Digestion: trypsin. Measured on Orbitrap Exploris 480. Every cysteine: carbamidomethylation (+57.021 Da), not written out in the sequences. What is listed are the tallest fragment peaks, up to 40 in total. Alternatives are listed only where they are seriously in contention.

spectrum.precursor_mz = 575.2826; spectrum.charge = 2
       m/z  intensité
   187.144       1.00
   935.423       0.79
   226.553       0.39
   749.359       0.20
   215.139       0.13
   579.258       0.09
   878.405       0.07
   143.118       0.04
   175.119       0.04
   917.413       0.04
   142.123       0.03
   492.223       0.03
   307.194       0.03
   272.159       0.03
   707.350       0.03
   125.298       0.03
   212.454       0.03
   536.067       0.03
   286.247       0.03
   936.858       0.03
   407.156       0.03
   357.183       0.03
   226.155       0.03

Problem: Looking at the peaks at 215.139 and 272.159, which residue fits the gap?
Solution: With a residue mass of 57.021, glycine (G) matches the gap of 57.020.

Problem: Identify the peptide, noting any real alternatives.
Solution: TIGEGLSMGER [almost certain, 99%]

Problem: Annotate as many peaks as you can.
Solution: y_1 175.119, a_2 187.144, b_2 215.139, b_3 272.159, y_4 492.223, y_5 579.258, y_7 749.359, y_8 878.405, y_9-H2O 917.413, y_9 935.423

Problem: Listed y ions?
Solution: y1, y4, y5, y7, y8 and y9.

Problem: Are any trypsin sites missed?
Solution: Zero missed sites.

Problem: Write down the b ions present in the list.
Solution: b2 and b3.

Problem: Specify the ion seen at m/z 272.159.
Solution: The ion at m/z 272.159 is b_3, corresponding to the first 3 residues (TIG), charge 1+.